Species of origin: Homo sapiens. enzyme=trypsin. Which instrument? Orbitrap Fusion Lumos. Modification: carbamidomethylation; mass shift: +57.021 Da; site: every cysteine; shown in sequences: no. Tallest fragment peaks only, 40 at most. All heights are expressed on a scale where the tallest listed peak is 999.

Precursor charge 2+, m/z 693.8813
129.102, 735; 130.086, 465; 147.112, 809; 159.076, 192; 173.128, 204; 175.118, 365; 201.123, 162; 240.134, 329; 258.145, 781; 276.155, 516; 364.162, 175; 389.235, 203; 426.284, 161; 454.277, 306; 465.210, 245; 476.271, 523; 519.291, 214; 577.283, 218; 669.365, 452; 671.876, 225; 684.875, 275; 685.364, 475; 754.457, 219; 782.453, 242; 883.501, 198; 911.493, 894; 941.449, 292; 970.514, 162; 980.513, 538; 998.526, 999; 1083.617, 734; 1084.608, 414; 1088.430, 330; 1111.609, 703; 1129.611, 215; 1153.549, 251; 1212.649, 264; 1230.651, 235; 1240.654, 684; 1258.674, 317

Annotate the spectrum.
y1: 147.112
y2: 276.155
y3: 389.235
y4: 476.271
y10: 1129.611
y11: 1230.651
b4: 454.277
b6: 669.365
b7: 782.453
b8: 911.493
b9: 998.526
b10: 1111.609
b11: 1240.654
y1-18: 129.102
y1-17: 130.086
y2-18: 258.145
y11-18: 1212.649
b9-18: 980.513
a4: 426.284
a7: 754.457
a8: 883.501
a10: 1083.617
precursor-18^2: 684.875
precursor-17^2: 685.364
internal VT-28: 173.128
internal VT: 201.123

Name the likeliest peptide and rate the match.
RTPVTNLESLEK
Match probability: 99%

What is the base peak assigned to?
Ion b9 is the peak at m/z 998.526: the first 9 residues (RTPVTNLES), charge 1+.

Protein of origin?
Retinol dehydrogenase 5 (RDH5, Q92781), residues 209 to 220.

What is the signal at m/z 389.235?
The annotation at m/z 389.235 is y3, which stands for the last 3 residues (LEK), charge 1+.

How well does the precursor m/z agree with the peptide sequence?
The m/z calculates to 693.8830, so the error is -2.4 ppm.